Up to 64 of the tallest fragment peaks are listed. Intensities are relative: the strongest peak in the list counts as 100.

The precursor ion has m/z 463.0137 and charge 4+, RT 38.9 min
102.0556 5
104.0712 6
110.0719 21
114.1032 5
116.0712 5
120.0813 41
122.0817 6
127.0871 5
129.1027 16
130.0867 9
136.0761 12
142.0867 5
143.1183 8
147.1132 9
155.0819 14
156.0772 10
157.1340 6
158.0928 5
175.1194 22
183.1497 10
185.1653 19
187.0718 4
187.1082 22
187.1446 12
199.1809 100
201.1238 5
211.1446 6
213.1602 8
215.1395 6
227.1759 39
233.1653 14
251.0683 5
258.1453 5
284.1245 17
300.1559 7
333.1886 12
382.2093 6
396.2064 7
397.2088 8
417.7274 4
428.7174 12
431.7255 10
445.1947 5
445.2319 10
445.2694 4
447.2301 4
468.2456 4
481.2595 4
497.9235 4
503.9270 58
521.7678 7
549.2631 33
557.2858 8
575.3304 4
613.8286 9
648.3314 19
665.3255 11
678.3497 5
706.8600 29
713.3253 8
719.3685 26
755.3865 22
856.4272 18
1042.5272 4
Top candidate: LILPGELAK[+58.0055]HAVSEGTR
P(correct): 75%
Not ruled out: anything else (25%)
What each peak is:
Imm-E 102.0556
Imm-H 110.0719
PG-CO internal 127.0871
PG internal 155.0819
y1-NH3 158.0928
y1 175.1194
LP-CO internal 183.1497
GE internal 187.0718
VS internal 187.1082
a2 199.1809
LP internal 211.1446
b2 227.1759
AK[+58.0055] internal 258.1453
PGE internal 284.1245
GEL internal 300.1559
y3 333.1886
LPGE internal 397.2088
y8^2+ 428.7174
PGELA internal 468.2456
y14^3+ 503.9270
y9^2+ 521.7678
y5 549.2631
y10^2+ 557.2858
y11^2+ 613.8286
y6 648.3314
y12^2+ 678.3497
y13^2+ 706.8600
y7 719.3685
y14^2+ 755.3865
y8 856.4272
y9 1042.5272

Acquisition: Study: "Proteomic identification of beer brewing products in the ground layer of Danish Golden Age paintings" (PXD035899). Recorded for this sample: material: painting ground layer (canvas). Digestion: trypsin. Fragmentation by HCD; spectra measured on Q Exactive HF.